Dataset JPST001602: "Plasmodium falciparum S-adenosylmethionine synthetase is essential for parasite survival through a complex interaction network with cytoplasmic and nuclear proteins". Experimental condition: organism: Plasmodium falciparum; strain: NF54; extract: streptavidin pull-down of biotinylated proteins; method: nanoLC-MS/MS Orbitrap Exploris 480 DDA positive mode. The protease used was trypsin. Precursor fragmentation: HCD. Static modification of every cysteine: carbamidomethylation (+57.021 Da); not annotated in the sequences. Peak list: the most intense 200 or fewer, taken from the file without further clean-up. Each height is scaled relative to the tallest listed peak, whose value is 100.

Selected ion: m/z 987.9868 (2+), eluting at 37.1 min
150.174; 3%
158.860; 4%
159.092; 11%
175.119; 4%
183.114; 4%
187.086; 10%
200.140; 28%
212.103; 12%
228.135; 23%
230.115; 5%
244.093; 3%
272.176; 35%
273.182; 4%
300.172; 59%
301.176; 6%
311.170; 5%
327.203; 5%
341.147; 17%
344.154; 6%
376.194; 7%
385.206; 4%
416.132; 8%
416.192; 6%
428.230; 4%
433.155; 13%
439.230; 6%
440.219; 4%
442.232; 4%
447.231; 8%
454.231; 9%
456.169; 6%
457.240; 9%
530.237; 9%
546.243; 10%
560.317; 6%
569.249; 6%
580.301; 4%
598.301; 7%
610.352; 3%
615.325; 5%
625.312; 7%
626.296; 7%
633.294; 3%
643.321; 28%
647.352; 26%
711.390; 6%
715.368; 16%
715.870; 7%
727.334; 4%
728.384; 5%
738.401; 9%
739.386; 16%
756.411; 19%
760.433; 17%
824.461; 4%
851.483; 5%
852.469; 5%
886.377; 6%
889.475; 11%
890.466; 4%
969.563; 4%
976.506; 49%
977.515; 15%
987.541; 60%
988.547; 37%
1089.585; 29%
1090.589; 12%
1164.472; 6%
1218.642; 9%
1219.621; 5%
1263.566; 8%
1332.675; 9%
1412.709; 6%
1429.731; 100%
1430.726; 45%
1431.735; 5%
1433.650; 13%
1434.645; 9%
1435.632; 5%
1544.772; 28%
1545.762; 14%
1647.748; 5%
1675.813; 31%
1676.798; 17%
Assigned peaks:
* 175.119 = y1
* 376.194 = y3
* 447.231 = y4
* 560.317 = y5
* 647.352 = y6
* 760.433 = y7
* 889.475 = y8
* 976.506 = y9
* 1089.585 = y10
* 1218.642 = y11
* 1332.675 = y12
* 1429.731 = y13
* 715.368 = y13++
* 1544.772 = y14
* 1675.813 = y15
* 300.172 = b2
* 546.243 = b4
* 886.377 = b7
* 1412.709 = y13-NH3
* 272.176 = a2
* 212.103 = internal PN
* 244.093 = internal NE
* 341.147 = internal PNE
* 433.155 = internal WMD
* 454.231 = internal PNEI
* 159.092 = W immonium
* 273.182 = a2 isotope
* 301.176 = b2 isotope
* 715.870 = y13++ isotope
* 977.515 = y9 isotope
* 1090.589 = y10 isotope
* 1430.726 = y13 isotope
* 1431.735 = y13 2nd isotope
* 1545.762 = y14 isotope
Candidate sequences:
#1 IWMDPNEISEISLANSR (prob. 99%)
PTMs: none
Theoretical neutral mass: 1973.9517 Da
Precursor mass error: +3.7 ppm
Intensity explained: 58%
Cleavages seen: 14 of 16
Precursor neutral mass: 1973.959 Da
Order not fixed by the main ion series: I1-W2, N15-S16